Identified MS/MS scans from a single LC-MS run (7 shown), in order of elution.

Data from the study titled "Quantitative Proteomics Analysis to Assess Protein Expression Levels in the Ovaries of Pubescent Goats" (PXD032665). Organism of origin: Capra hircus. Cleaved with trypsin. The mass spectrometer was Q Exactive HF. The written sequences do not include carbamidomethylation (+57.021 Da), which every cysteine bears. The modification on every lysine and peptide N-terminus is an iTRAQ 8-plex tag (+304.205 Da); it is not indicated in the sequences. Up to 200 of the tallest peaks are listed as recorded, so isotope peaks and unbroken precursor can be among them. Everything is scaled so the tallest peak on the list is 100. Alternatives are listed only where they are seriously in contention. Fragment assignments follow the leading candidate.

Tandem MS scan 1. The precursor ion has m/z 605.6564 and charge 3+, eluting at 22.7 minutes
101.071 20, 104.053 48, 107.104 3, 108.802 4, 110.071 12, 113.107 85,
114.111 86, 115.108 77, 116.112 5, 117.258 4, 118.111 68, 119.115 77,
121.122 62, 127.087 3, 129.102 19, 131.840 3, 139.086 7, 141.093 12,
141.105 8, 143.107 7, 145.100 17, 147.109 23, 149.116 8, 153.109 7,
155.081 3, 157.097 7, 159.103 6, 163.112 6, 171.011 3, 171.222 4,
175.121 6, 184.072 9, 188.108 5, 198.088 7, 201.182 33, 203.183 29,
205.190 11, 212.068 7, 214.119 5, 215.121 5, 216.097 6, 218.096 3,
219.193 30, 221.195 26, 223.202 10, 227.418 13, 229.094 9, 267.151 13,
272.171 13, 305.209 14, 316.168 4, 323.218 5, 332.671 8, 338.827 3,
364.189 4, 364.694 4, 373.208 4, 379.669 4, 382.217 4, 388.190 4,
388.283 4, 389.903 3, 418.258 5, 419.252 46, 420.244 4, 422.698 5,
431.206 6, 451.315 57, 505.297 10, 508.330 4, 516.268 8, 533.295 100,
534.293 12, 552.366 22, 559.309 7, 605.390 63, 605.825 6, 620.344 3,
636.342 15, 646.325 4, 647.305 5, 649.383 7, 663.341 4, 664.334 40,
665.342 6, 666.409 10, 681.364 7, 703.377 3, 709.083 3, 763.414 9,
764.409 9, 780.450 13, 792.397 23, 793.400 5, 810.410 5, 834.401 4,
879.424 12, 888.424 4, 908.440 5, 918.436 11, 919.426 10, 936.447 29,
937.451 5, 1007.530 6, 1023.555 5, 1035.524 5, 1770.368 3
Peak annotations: 101.071 imm Q, 104.053 imm M, 113.107 reporter ion, 114.111 reporter ion, 115.108 reporter ion, 116.112 reporter ion, 118.111 reporter ion, 119.115 reporter ion, 121.122 reporter ion, 129.102 internal GV-CO, 157.097 internal GV, 198.088 internal QS-H2O, 214.119 internal VN, 216.097 internal QS, 229.094 internal NN, 305.209 intact tag, 382.217 y(4)-NH3(2+), 419.252 b(1), 451.315 y(1), 505.297 a(2), 516.268 b(2)-NH3, 533.295 b(2), 534.293 b(2)+i, 552.366 y(2), 636.342 a(3), 646.325 b(3)-H2O, 647.305 b(3)-NH3, 649.383 y(3)-NH3, 664.334 b(3), 665.342 b(3)+i, 666.409 y(3), 763.414 y(4)-NH3, 780.450 y(4), 792.397 b(4), 793.400 b(4)+i, 879.424 b(5), 918.436 b(6)-H2O, 919.426 b(6)-NH3, 936.447 b(6), 937.451 b(6)+i, 1023.555 y(7), 1035.524 b(7)
Rank 1: NNMQSGVNNTK, probability 99%

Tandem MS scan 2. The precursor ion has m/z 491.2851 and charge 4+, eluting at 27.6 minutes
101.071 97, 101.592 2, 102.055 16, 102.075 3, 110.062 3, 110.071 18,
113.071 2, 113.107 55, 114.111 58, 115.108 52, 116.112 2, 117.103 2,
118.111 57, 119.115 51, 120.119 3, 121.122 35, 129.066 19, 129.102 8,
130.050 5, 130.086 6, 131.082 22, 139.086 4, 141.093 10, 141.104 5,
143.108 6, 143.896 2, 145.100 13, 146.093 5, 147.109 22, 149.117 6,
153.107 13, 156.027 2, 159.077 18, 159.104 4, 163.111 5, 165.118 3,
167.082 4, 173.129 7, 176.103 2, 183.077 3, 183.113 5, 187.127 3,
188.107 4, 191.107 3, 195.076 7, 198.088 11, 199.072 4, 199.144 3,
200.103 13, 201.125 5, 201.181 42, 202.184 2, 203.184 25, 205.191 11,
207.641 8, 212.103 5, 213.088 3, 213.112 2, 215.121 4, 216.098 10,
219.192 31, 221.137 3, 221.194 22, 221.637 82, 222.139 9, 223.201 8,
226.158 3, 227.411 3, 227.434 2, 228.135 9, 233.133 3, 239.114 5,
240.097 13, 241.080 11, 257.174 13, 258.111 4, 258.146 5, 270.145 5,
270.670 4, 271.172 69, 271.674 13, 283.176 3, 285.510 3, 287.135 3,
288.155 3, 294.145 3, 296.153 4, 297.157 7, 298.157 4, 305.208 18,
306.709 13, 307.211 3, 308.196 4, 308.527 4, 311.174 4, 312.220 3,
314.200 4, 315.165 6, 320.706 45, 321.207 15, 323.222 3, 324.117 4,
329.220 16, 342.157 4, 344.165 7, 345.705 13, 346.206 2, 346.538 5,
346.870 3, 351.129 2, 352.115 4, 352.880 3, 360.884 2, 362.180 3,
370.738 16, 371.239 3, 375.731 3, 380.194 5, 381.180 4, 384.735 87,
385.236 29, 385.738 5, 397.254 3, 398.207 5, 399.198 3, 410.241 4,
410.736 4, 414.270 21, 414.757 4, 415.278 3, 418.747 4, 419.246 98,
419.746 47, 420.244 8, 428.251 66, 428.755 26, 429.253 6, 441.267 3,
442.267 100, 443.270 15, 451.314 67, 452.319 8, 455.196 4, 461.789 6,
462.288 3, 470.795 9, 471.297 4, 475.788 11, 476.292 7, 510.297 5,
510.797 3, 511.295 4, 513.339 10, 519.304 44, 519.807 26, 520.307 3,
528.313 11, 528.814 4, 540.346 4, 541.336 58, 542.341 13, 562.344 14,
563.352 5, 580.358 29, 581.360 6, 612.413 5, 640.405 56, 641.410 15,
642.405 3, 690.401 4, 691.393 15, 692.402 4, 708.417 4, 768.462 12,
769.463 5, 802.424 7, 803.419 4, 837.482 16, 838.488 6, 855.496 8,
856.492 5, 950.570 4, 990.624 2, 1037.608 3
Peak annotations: 101.071 imm Q, 102.055 imm E, 102.075 imm Q+i, 110.071 imm H, 113.107 reporter ion, 114.111 reporter ion, 115.108 reporter ion, 116.112 reporter ion, 117.103 reporter ion, 118.111 reporter ion, 119.115 reporter ion, 120.119 reporter ion, 121.122 reporter ion, 131.082 internal SA-CO, 159.077 internal SA, 198.088 internal QS-H2O, 199.144 internal VV, 200.103 internal AQ, 216.098 internal QS, 221.637 b(1)(2+), 222.139 b(1)(2+)+i, 228.135 internal VQ, 270.145 internal SIS-H2O, 271.172 b(2)(2+), 271.674 b(2)(2+)+i, 287.135 internal SAQ, 288.155 internal SIS, 297.157 internal VQS-H2O, 315.165 internal VQS, 320.706 b(3)(2+), 321.207 b(3)(2+)+i, 345.705 y(3)-H2O(2+), 346.206 y(3)-H2O(2+)+i, 375.731 b(4)-H2O(2+), 384.735 b(4)(2+), 385.236 b(4)(2+)+i, 385.738 b(4)(2+)+2i, 414.270 a(1), 419.246 b(5)-H2O(2+), 419.746 b(5)-H2O(2+)+i, 420.244 b(5)-H2O(2+)+2i, 428.251 b(5)(2+), 428.755 b(5)(2+)+i, 429.253 b(5)(2+)+2i, 442.267 b(1), 443.270 b(1)+i, 451.314 y(1), 452.319 y(1)+i, 475.788 b(6)-H2O(2+), 476.292 b(6)-H2O(2+)+i, 513.339 a(2), 519.304 b(7)-H2O(2+), 519.807 b(7)-H2O(2+)+i, 520.307 b(7)-H2O(2+)+2i, 528.313 b(7)(2+), 528.814 b(7)(2+)+i, 541.336 b(2), 542.341 b(2)+i, 562.344 y(2)-H2O, 563.352 y(2)-H2O+i, 580.358 y(2), 581.360 y(2)+i, 612.413 a(3), 640.405 b(3), 641.410 b(3)+i, 690.401 y(3)-H2O, 691.393 y(3)-NH3, 692.402 y(3)-NH3+i, 708.417 y(3), 768.462 b(4), 769.463 b(4)+i, 837.482 b(5)-H2O, 838.488 b(5)-H2O+i, 855.496 b(5), 856.492 b(5)+i, 950.570 b(6)-H2O, 1037.608 b(7)-H2O
Rank 1: HVVQSISAQQEK, probability 99%

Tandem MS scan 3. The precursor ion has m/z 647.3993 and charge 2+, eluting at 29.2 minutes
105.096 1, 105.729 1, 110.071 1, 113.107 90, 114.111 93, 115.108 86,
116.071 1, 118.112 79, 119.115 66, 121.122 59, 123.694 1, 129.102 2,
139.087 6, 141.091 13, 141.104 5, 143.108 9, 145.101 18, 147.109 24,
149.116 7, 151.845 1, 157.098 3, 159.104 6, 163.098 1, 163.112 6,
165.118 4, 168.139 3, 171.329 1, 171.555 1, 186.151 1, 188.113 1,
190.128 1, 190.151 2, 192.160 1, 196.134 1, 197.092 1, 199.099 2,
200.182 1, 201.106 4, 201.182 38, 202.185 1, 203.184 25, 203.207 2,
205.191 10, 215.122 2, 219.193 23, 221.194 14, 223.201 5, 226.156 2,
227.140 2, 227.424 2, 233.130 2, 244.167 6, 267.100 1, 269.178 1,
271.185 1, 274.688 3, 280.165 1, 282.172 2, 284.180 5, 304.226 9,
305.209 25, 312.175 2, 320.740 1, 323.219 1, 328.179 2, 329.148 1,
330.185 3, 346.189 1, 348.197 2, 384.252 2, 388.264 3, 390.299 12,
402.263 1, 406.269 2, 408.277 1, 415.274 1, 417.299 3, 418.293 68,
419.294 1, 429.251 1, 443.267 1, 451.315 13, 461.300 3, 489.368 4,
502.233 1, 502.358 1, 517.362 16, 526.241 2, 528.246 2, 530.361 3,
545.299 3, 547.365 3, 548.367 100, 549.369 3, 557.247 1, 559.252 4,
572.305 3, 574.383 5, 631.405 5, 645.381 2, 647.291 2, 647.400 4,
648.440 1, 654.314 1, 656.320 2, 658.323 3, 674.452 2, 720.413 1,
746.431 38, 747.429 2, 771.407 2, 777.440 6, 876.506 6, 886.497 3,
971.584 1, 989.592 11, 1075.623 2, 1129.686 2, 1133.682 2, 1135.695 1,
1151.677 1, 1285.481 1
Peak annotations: 113.107 reporter ion, 114.111 reporter ion, 115.108 reporter ion, 118.112 reporter ion, 119.115 reporter ion, 121.122 reporter ion, 129.102 internal VG-CO, 157.098 internal VG, 305.209 intact tag, 390.299 a(1), 418.293 b(1), 419.294 b(1)+i, 451.315 y(1), 489.368 a(2), 517.362 b(2), 530.361 y(2)-H2O, 548.367 y(2), 549.369 y(2)+i, 574.383 b(3), 631.405 b(4), 645.381 y(3)-H2O, 647.400 parent(2+), 720.413 y(4), 746.431 b(5), 747.429 b(5)+i, 777.440 y(5), 876.506 y(6)
Rank 1: IVGGDPK, probability 99%

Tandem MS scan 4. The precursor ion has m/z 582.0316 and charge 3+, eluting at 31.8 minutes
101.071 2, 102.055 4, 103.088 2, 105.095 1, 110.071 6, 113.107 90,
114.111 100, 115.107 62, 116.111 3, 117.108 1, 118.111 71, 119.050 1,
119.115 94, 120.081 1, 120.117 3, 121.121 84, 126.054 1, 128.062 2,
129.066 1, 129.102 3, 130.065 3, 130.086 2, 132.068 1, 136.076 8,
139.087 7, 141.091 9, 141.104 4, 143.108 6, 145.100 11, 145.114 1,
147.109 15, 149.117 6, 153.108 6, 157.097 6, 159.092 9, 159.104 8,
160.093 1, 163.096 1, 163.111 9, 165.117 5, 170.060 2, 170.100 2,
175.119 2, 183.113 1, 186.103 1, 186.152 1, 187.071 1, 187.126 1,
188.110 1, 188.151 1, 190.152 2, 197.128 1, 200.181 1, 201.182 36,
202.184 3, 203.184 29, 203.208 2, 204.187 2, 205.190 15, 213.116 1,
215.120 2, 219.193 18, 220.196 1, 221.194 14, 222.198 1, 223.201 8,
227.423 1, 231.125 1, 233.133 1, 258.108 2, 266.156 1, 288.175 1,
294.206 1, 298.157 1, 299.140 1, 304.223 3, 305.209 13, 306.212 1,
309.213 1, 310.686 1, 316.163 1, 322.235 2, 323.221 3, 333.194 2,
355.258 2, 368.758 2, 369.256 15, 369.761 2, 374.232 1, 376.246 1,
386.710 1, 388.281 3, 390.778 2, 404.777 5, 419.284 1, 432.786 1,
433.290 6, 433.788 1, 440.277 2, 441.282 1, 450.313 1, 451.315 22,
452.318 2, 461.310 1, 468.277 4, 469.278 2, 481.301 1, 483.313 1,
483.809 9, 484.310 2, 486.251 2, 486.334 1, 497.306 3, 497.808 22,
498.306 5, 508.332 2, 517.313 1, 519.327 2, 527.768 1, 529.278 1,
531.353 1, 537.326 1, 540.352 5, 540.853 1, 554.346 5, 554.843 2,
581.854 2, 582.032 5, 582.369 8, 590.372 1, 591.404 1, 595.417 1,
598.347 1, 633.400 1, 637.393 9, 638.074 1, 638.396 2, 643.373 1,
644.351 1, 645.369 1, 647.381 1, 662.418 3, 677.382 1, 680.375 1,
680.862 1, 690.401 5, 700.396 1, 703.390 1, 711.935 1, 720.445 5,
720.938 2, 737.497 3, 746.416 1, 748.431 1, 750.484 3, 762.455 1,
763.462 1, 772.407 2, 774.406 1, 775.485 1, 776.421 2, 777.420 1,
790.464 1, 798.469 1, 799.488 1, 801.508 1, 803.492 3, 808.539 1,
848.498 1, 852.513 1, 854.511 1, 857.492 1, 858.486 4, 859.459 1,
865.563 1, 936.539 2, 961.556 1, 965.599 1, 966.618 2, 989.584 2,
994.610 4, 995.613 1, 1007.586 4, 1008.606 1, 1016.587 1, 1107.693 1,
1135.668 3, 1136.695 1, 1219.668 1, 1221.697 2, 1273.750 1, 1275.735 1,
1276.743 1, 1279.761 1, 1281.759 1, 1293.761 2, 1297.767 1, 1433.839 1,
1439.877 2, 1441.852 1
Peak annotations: 102.055 imm E, 113.107 reporter ion, 114.111 reporter ion, 115.107 reporter ion, 116.111 reporter ion, 117.108 reporter ion, 118.111 reporter ion, 119.115 reporter ion, 120.117 reporter ion, 121.121 reporter ion, 159.092 imm W, 160.093 imm W+i, 258.108 internal AGE, 305.209 intact tag, 306.212 intact tag+i, 310.686 y(2)-NH3(2+), 369.256 b(1)(2+), 369.761 b(1)(2+)+i, 404.777 b(2)(2+), 433.290 b(3)(2+), 433.788 b(3)(2+)+i, 451.315 y(1), 452.318 y(1)+i, 497.808 b(4)(2+), 498.306 b(4)(2+)+i, 554.346 b(5)(2+), 554.843 b(5)(2+)+i, 582.032 parent(3+), 582.369 parent(3+)+i, 637.393 y(2), 638.396 y(2)+i, 647.381 b(6)(2+), 737.497 b(1), 750.484 y(3), 808.539 b(2), 865.563 b(3), 936.539 y(5), 966.618 a(4), 989.584 y(6)-H2O, 994.610 b(4), 995.613 b(4)+i, 1007.586 y(6), 1107.693 b(5), 1275.735 b(6)-H2O, 1276.743 b(6)-H2O+i, 1293.761 b(6)
Rank 1: KAGEIWK, probability 99%

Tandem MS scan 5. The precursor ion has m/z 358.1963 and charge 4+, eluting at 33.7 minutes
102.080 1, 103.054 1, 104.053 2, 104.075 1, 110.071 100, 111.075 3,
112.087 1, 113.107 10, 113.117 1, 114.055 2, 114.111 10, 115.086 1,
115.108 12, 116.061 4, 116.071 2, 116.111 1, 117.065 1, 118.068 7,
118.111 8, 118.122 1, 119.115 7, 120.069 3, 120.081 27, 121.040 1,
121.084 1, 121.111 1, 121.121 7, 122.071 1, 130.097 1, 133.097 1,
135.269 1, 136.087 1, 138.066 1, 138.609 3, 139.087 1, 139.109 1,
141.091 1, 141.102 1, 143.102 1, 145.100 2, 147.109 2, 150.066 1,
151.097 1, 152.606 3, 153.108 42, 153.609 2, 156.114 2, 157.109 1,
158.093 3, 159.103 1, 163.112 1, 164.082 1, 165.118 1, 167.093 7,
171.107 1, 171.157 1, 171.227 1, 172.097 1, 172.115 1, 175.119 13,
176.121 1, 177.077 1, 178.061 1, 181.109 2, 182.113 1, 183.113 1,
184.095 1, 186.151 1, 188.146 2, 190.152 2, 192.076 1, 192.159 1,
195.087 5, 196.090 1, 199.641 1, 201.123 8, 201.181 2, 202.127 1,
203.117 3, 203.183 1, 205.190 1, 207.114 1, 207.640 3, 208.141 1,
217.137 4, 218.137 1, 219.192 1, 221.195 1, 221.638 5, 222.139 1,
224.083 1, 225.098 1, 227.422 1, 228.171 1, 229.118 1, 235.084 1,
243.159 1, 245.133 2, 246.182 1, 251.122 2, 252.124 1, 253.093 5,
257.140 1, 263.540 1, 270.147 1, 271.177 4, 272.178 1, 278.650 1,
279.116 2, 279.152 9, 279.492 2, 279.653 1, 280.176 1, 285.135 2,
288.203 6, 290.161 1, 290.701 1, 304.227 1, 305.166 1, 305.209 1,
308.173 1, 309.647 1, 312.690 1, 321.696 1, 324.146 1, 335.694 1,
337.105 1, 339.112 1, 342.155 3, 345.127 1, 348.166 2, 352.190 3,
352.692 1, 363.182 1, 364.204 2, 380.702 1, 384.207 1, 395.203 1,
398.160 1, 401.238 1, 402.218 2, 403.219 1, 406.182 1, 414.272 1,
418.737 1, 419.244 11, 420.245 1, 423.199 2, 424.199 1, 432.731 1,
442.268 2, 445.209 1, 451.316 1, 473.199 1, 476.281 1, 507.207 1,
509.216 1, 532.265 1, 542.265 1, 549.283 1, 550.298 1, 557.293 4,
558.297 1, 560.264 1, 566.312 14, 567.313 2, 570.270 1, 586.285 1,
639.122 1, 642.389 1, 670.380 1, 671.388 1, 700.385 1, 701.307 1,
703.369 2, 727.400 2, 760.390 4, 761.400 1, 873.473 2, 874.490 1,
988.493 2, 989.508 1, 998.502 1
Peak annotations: 104.053 imm M, 110.071 imm H, 111.075 imm H+i, 112.087 imm R-NH3, 113.107 reporter ion, 113.117 reporter ion, 114.111 reporter ion, 115.108 reporter ion, 116.111 reporter ion, 118.111 reporter ion, 118.122 reporter ion, 119.115 reporter ion, 121.111 reporter ion, 121.121 reporter ion, 157.109 y(1)-H2O, 158.093 y(1)-NH3, 167.093 internal GH-CO, 175.119 y(1), 176.121 y(1)+i, 195.087 internal GH, 196.090 internal GH+i, 201.123 internal DL-CO, 202.127 internal DL-CO+i, 217.137 internal ML-CO, 221.638 b(1)(2+), 222.139 b(1)(2+)+i, 229.118 internal DL, 245.133 internal ML, 251.122 internal FM-CO, 252.124 internal FM-CO+i, 257.140 internal HF-CO, 270.147 b(2)-H2O(2+), 271.177 y(2)-NH3, 272.178 y(2)-NH3+i, 279.116 internal FM, 279.152 b(2)(2+), 279.653 b(2)(2+)+i, 285.135 internal HF, 288.203 y(2), 305.209 intact tag, 308.173 internal LGH, 335.694 b(3)(2+), 342.155 internal GHF, 352.190 y(5)(2+), 352.692 y(5)(2+)+i, 364.204 b(4)(2+), 380.702 y(6)(2+), 402.218 y(3)-NH3, 403.219 y(3)-NH3+i, 414.272 a(1), 419.244 y(3), 420.245 y(3)+i, 423.199 internal DLGH, 424.199 internal DLGH+i, 432.731 b(5)(2+), 442.268 b(1), 473.199 internal GHFM, 549.283 y(4)-NH3, 557.293 b(2), 558.297 b(2)+i, 566.312 y(4), 567.313 y(4)+i, 642.389 a(3), 670.380 b(3), 671.388 b(3)+i, 703.369 y(5), 727.400 b(4), 760.390 y(6), 761.400 y(6)+i, 873.473 y(7), 988.493 y(8)
Rank 1: HDLGHFMLR, probability 99%

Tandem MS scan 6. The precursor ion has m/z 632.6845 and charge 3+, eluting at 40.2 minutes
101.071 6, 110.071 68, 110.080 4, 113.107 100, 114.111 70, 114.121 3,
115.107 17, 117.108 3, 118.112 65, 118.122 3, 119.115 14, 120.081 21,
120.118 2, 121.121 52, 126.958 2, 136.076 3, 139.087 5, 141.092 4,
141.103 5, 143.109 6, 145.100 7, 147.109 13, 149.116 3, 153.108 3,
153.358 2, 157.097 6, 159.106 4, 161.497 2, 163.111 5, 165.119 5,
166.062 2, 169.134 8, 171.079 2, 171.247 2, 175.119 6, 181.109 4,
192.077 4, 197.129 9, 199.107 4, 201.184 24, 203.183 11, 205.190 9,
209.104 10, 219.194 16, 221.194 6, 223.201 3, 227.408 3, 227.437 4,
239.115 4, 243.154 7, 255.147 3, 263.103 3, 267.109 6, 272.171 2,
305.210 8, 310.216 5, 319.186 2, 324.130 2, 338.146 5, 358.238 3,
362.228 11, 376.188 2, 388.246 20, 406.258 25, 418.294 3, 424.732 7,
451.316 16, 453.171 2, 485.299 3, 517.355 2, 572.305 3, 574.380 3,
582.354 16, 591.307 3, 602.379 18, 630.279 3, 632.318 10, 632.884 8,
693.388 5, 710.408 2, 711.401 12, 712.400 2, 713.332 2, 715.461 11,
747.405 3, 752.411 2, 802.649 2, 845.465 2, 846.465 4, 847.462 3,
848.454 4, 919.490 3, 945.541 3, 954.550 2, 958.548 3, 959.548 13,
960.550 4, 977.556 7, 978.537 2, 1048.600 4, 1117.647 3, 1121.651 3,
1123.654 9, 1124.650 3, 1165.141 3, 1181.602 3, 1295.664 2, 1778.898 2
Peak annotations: 110.071 imm H, 113.107 reporter ion, 114.111 reporter ion, 114.121 reporter ion, 115.107 reporter ion, 117.108 reporter ion, 118.112 reporter ion, 118.122 reporter ion, 119.115 reporter ion, 120.118 reporter ion, 121.121 reporter ion, 305.210 intact tag, 324.130 internal DAH, 338.146 internal AHE, 376.188 internal LFD, 406.258 b(1), 424.732 y(4)(2+), 451.316 y(1), 453.171 internal DAHE, 485.299 b(2)-H2O, 572.305 internal PVLFD, 574.380 a(3), 582.354 y(2), 591.307 y(7)(2+), 602.379 b(3), 693.388 y(3)-H2O, 711.401 y(3), 712.400 y(3)+i, 715.461 b(4), 848.454 y(4), 919.490 y(5), 959.548 b(6)-H2O, 960.550 b(6)-H2O+i, 977.556 b(6), 1048.600 b(7), 1181.602 y(7)
Rank 1: TPVLFDAHEMK, probability 99%

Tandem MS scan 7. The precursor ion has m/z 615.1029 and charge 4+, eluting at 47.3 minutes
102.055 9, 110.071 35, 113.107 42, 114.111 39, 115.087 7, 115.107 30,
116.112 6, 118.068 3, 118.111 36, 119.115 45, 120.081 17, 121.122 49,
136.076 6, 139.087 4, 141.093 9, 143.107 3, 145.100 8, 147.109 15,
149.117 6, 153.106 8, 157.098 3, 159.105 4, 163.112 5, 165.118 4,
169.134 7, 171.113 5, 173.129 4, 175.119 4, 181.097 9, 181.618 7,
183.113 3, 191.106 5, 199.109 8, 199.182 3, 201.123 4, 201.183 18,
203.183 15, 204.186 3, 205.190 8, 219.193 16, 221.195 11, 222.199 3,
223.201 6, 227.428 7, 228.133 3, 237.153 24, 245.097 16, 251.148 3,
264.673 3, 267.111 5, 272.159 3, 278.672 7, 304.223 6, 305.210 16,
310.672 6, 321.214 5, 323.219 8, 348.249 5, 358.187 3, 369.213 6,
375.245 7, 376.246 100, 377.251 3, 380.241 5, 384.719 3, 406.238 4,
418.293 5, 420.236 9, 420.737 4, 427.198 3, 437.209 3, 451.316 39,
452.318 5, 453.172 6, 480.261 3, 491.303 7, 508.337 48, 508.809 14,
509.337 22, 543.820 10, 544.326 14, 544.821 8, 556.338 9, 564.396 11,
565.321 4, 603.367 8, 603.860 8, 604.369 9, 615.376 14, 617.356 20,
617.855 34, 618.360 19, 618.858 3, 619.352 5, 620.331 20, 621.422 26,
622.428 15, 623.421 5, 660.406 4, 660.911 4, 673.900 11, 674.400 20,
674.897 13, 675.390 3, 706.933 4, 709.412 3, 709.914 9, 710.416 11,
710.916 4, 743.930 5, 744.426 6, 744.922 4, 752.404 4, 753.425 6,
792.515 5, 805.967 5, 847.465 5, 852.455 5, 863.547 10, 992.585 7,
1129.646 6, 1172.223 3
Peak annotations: 102.055 imm E, 110.071 imm H, 113.107 reporter ion, 114.111 reporter ion, 115.107 reporter ion, 116.112 reporter ion, 118.111 reporter ion, 119.115 reporter ion, 121.122 reporter ion, 272.159 internal TLG, 305.210 intact tag, 348.249 a(1), 369.213 internal PTLG, 376.246 b(1), 377.251 b(1)+i, 437.209 internal GIHE, 451.316 y(1), 452.318 y(1)+i, 453.172 internal HEAD, 556.338 b(3)-CH4SO, 564.396 y(2), 565.321 y(7)(2+), 619.352 internal PTLGIH, 620.331 b(3), 706.933 y(10)(2+), 792.515 y(4), 805.967 y(12)(2+), 847.465 b(5), 863.547 y(5), 992.585 y(6), 1129.646 y(7)
Rank 1: APM(ox)LNPTLGIHEADLLK, probability 99%